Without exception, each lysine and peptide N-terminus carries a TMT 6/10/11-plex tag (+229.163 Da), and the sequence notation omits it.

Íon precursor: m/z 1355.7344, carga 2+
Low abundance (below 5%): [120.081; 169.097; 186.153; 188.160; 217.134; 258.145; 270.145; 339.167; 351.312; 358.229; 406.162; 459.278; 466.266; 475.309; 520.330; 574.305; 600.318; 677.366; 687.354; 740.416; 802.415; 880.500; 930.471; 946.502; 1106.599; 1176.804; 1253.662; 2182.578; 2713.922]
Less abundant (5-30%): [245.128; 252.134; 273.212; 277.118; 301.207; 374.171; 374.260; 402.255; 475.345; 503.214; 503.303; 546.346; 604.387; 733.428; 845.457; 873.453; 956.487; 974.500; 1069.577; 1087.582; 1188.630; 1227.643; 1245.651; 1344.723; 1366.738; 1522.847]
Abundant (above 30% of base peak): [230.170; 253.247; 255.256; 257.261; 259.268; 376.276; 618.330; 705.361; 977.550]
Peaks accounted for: 120.081 is imm F | 169.097 is int. PA | 217.134 is int. PF-CO | 230.170 is tag ion | 245.128 is int. PF | 252.134 is int. PAT-H2O | 258.145 is int. TGV | 270.145 is int. PAT | 273.212 is a1 | 277.118 is int. FE | 301.207 is b1 | 374.171 is int. FEP | 374.260 is a2 | 376.276 is y1 | 402.255 is b2 | 406.162 is int. FEE | 475.309 is a3 | 475.345 is y2 | 503.214 is int. EPFE | 503.303 is b3 | 600.318 is b4-H2O | 604.387 is y3 | 618.330 is b4 | 677.366 is a5 | 687.354 is b5-H2O | 705.361 is b5 | 733.428 is y4 | 802.415 is b6 | 845.457 is a7 | 873.453 is b7 | 880.500 is y5 | 946.502 is a8 | 956.487 is b8-H2O | 974.500 is b8 | 977.550 is y6 | 1069.577 is b9-H2O | 1087.582 is b9 | 1106.599 is y7 | 1188.630 is b10 | 1227.643 is b11-H2O | 1245.651 is b11 | 1253.662 is y8 | 1344.723 is b12 | 1366.738 is y9 | 1522.847 is y11
Best hit: ATTDSPATLTGVIFEPFEEVK - 99%
Formula: C118[13C]8H198N24[15N]2O39; Mass error: +0.9 ppm; Matched intensity: 66%; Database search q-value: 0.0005; Peptide ends: one end was not made by the enzyme; Residues whose order the peaks leave open: none

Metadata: Sample: Lathyrus oleraceus subsp. oleraceus. Sample details: material: seed protein isolate. The proteins had been digested by trypsin. The instrument in this experiment was Q Exactive.